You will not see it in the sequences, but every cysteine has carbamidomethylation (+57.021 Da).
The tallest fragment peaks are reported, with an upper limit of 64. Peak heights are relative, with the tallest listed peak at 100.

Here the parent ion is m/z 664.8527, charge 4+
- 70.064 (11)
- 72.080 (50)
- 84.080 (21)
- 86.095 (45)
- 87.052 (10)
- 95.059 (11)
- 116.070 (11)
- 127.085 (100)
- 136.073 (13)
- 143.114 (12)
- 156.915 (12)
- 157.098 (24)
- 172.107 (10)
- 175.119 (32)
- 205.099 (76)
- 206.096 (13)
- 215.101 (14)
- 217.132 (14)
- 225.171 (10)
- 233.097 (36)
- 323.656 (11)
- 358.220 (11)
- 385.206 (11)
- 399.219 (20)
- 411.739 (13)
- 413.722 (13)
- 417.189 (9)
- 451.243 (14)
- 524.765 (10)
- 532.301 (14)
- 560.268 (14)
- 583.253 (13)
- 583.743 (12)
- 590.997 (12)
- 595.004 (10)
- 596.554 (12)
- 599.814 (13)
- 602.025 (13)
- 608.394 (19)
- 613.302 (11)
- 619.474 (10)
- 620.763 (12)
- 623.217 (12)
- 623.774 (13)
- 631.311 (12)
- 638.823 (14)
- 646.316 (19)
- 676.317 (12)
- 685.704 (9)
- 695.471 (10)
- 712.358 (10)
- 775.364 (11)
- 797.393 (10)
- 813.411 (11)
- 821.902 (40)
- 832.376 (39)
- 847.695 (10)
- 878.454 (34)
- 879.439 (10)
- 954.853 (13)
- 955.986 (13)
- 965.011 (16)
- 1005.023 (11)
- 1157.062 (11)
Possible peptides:
1. TMLDVAVK[Carbamyl]LTERPVEVGEDDLQR [40%]
Peak labels:
mz,ion
175.119,y1
646.316,y5
323.656,y5^2
775.364,y6
832.376,y7
821.902,y14^2
878.454,y15^2
233.097,b2
560.268,b5
631.311,b6
451.243,b8^2
1005.023,y17-NH3^2
613.302,b6-H2O
712.358,b7-H2O
205.099,a2
157.098,VG internal
215.101,DV internal
385.206,DVAV internal
70.064,Imm-P
72.080,Imm-V
86.095,Imm-L/I

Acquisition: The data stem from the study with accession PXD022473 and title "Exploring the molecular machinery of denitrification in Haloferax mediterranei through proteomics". Source organism: Haloferax mediterranei ATCC 33500. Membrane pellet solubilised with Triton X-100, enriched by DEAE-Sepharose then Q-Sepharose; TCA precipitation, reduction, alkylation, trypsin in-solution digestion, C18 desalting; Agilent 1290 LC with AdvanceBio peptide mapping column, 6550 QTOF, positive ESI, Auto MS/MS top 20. Experimental condition: strain: R-4 (ATCC 33500); material: membrane fraction (detergent micelles); genotype: wild type; treatment: anaerobic with 50 mM nitrate (denitrifying); time: 6 days anaerobic incubation; medium: 20% salt water with 0.5% yeast extract; extract: Triton X-100 solubilised membrane proteins; method: reversed-phase peptide LC, positive ESI QTOF, Auto MS/MS. Proteolytic enzyme: trypsin. Fragmentation was done with CID.